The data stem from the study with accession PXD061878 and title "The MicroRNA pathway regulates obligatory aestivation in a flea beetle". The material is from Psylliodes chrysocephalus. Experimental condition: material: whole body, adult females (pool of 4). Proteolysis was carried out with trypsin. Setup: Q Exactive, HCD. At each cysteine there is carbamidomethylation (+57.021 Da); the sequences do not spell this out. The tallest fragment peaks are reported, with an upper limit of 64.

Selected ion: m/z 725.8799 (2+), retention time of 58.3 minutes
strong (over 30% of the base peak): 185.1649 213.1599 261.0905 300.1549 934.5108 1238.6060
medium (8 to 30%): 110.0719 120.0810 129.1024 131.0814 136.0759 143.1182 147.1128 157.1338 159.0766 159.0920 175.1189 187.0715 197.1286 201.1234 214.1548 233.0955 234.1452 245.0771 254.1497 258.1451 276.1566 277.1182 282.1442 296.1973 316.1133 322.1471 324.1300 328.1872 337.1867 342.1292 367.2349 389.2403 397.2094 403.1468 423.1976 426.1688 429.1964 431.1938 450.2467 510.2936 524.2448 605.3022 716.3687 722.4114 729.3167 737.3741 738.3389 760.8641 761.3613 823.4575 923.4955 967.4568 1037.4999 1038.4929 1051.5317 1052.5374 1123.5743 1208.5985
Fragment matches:
ion	m/z
y1	147.1128
y2	234.1452
y3	397.2094
y4	510.2936
y7	923.4955
y8	1052.5374
y9	1123.5743
y10	1238.6060
b2	213.1599
b3	328.1872
y1-H2O	129.1024
a2	185.1649
internal DAE	316.1133
Y immonium	136.0759
W immonium	159.0920
Possible identities:
#1 IVDAEWNILYSK (99%)
Modified residues: none
Molecular formula: C68H103N15O20
Matched intensity: 32%
Backbone bonds with an ion: 8 of 11
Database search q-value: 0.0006
Protein match: T-complex protein 1 subunit eta (PSYICH_LOCUS2662, A0A9P0CN94)
Location: 266-277
Measured neutral mass: 1449.745 Da
Order taken from the database: I1-V2, W6-I8